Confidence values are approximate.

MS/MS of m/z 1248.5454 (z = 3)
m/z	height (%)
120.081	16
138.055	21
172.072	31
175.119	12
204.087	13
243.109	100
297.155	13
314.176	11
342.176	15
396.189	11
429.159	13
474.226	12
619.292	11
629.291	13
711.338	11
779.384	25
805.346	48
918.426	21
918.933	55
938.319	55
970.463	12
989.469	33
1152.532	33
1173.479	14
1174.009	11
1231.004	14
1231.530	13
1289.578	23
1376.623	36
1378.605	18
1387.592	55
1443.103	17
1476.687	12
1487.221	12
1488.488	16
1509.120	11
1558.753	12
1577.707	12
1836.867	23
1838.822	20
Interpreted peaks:
175.119 → y1
619.292 → y4
805.346 → y6
918.426 → y7
989.469 → y8
1152.532 → y9
1289.578 → y10
1376.623 → y11
1836.867 → y15
918.933 → y15++
1231.004 → y20++
1387.592 → y23++
172.072 → b2
243.109 → b3
342.176 → b4
970.463 → b10
1558.753 → y13-H2O
1378.605 → y23-H2O++
1443.103 → y24-NH3++
711.338 → b8-NH3
429.159 → internal PTDD
120.081 → imm. F
Call: GNAVSEGLNQPTDDSC(cam)FDPYTVSHYAIGEEWER 0.90
Mods: carbamidomethylation on C16 | Elemental formula: C161H231N43O59S | Precursor mass error: +0.7 ppm | From protein: Fibronectin (Fn1, P11276) | Position in protein: 2281-2313 | Protein's organism: Mus musculus | Order not shown by the fragments: G1-N2, S5-Q10, P11-D13, D14-D18, P19-V22, G28-E29, E30-E32

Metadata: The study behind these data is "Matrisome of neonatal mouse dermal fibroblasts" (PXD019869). The sample was sourced from Mus musculus. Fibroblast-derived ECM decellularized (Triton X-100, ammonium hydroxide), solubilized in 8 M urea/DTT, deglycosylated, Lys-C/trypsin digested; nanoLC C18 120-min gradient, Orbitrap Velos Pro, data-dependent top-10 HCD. Experimental condition: material: extracellular matrix deposited by neonatal dermal fibroblasts; genotype: wild type; extract: decellularized matrix, urea solubilized, deglycosylated, Lys-C/trypsin digest. The proteins underwent trypsin digestion. Measured on LTQ Orbitrap Velos.